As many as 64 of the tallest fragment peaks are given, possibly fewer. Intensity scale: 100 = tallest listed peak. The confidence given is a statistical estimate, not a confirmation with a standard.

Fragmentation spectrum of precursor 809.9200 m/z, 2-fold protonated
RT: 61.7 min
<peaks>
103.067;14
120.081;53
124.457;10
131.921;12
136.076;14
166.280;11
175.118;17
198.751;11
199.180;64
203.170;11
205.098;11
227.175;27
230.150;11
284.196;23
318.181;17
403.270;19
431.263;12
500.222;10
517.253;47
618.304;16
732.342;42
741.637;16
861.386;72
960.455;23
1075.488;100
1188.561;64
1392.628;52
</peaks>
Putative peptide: LLGFLDVENTPC[+71.0371]AR
Probability: 70%
Observed mass: 1617.825 Da
Ions assigned:
1075.488: y9
861.386: y7
1188.561: y10
199.180: a2
120.081: imm. F
517.253: y4
732.342: y6
227.175: b2
284.196: b3
960.455: y8
403.270: a4
318.181: internal LGF
175.118: y1
618.304: y5
431.263: b4
205.098: internal GF
500.222: y4-NH3

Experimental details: The sample is from Homo sapiens. Recorded for this sample: run type: fraction series; material: kidney cortex biopsy, pooled; fraction: gel slice 22. Enzyme used for proteolysis: trypsin. Which instrument? Q Exactive HF.